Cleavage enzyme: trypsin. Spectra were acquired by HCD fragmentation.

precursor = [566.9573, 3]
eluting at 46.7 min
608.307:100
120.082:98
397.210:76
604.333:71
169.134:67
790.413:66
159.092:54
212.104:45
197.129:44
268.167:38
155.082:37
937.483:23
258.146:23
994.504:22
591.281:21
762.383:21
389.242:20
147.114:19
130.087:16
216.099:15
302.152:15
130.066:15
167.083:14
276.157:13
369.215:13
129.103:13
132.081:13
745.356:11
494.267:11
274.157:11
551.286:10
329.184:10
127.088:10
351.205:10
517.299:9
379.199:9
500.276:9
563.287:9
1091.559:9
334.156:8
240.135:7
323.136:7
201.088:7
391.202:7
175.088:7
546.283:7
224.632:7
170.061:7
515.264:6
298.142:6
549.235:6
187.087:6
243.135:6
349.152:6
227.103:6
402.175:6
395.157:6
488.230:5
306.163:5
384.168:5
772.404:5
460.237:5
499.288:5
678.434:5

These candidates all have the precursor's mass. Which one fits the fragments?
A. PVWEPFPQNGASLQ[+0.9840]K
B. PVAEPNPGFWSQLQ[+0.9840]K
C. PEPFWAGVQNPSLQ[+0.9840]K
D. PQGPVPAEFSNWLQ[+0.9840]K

PVAEPNPGFWSQLQ[+0.9840]K, candidate B.

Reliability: firm
Peaks accounted for: 147.11: y1, 276.16: y2, 389.24: y3, 517.30: y4, 604.33: y5, 790.41: y6, 937.48: y7, 994.50: y8, 1091.56: y9, 546.28: y9²⁺, 197.13: b2, 268.17: b3, 397.21: b4, 494.27: b5, 608.31: b6, 762.38: b8, 129.10: y1-H2O, 130.09: y1-NH3, 258.15: y2-H2O, 499.29: y4-H2O, 500.28: y4-NH3, 772.40: y6-H2O, 460.24: y7-H2O²⁺, 379.20: b4-H2O, 591.28: b6-NH3, 745.36: b8-NH3, 169.13: a2, 369.22: a4, 127.09: int. PG-CO, 155.08: int. PG, 201.09: int. AE, 212.10: int. PN, 216.10: int. SQ, 227.10: int. EP, 243.14: int. LQ[+0.9840], 298.14: int. AEP, 302.15: int. PGF, 306.16: int. FW-CO, 329.18: int. SQL, 334.16: int. FW, 488.23: int. PGFW, 515.26: int. WSQL, 120.08: imm F, 159.09: imm W